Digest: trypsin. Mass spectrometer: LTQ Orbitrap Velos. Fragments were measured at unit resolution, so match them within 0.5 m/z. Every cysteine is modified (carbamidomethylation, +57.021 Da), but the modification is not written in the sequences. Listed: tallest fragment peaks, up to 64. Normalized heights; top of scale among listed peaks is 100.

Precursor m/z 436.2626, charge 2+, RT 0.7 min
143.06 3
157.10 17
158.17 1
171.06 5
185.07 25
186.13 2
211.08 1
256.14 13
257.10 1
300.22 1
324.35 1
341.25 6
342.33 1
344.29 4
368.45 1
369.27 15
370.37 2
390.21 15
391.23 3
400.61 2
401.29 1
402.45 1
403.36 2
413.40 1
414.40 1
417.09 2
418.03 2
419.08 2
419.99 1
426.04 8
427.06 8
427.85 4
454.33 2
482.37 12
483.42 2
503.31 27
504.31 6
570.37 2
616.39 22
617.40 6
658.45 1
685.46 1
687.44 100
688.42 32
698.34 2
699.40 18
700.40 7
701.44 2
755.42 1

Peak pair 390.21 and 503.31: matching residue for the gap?
The gap equals 113.10 and corresponds to leucine or isoleucine (L/I), which has a residue mass of 113.08.

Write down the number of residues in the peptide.
The peptide has 8 residues.

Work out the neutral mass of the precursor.
Using (m/z − 1.00728) × 2, the mass is 870.511 Da.

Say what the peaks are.
390.21 is y3, 503.31 is y4, 616.39 is y5, 687.44 is y6, 344.29 is y6^2+, 185.07 is b2, 256.14 is b3, 369.27 is b4, 482.37 is b5, 157.10 is a2, 341.25 is a4, 370.37 is b4 isotope, 391.23 is y3 isotope, 483.42 is b5 isotope, 504.31 is y4 isotope, 617.40 is y5 isotope, 688.42 is y6 isotope

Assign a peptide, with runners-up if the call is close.
ALALLNEK
Confidence: secure